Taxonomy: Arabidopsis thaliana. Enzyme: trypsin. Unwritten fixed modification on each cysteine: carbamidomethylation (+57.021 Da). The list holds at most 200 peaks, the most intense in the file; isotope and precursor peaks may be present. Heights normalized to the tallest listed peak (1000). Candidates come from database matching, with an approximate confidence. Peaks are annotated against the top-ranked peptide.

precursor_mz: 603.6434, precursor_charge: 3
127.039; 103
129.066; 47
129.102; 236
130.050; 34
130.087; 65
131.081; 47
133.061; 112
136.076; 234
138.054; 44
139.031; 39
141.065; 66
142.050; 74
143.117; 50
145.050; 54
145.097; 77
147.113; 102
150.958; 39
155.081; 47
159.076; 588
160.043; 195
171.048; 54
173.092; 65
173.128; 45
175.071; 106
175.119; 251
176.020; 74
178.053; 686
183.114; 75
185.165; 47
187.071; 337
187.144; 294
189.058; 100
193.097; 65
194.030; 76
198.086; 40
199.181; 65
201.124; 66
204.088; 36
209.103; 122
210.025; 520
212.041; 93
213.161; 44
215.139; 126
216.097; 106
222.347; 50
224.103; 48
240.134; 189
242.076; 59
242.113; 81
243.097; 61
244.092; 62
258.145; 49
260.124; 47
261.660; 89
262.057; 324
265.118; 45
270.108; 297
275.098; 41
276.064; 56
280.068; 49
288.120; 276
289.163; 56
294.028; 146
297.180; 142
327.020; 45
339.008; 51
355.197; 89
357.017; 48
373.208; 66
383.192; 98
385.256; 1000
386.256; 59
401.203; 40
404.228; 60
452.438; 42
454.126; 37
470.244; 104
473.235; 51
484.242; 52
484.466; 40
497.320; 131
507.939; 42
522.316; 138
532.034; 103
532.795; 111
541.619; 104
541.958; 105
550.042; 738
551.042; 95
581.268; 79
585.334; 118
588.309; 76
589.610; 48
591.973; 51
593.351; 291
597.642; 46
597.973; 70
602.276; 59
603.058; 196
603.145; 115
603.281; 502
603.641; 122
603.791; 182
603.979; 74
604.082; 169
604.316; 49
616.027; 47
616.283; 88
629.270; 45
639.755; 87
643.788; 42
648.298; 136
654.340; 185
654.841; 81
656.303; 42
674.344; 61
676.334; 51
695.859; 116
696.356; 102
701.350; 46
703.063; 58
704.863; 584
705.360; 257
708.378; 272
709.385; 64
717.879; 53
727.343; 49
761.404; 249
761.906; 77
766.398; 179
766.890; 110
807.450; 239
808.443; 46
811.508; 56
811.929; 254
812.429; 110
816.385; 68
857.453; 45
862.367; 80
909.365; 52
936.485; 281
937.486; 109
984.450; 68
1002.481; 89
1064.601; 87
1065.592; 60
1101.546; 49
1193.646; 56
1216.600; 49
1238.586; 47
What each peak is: 175.119 y1 +R, 385.256 y3 +PI, 522.316 y4 +H, 261.660 y4(2+), 593.351 y5 +A, 297.180 y5(2+), 708.378 y6 +D, 807.450 y7 +V, 404.228 y7(2+), 936.485 y8 +E, 1064.601 y9 +K, 532.795 y9(2+), 654.340 y11(2+) +NE, 704.863 y12(2+) +T, 761.404 y13(2+) +L, 507.939 y13(3+), 811.929 y14(2+) +T, 541.619 y14(3+), 187.071 b2 +N[+0.9840]A, 288.120 b3 +T, 401.203 b4 +L, 1002.481 b9, 1101.546 b10 +V, 588.309 y10-18(2+), 695.859 y12-18(2+), 270.108 b3-18, 383.192 b4-18, 484.242 b5-18, 984.450 b9-18, 159.076 a2, 260.124 a3, 373.208 a4, 597.642 precursor-18(3+), 597.973 precursor-17(3+), 603.641 precursor(3+), 145.097 internal-AT-28, 155.081 internal-AT-18, 173.092 internal-AT, 187.144 internal-TL-28, 198.086 internal-TN-18, 209.103 internal-AH, 215.139 internal-TL, 216.097 internal-TN, 240.134 internal-EK-18, 244.092 internal-NE, 258.145 internal-EK, 473.235 internal-TNEK, 386.256 y3 M+1, 541.958 y14(3+) M+1, 603.979 precursor(3+) M+1, 604.316 precursor(3+) M+2, 654.841 y11(2+) M+1, 696.356 y12-18(2+) M+1, 705.360 y12(2+) M+1, 709.385 y6 M+1, 761.906 y13(2+) M+1, 812.429 y14(2+) M+1, 937.486 y8 M+1
Shortlist:
1. N[+0.9840]ATLTNEKEVDAHPIR	probable
Elemental formula: C76H125N23O28
Calculated monoisotopic mass: 1807.9064 Da
Precursor error: +1.1 ppm
Matched intensity: 49%
Bond coverage: 12 of 15
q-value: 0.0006
Measured neutral mass: 1807.908 Da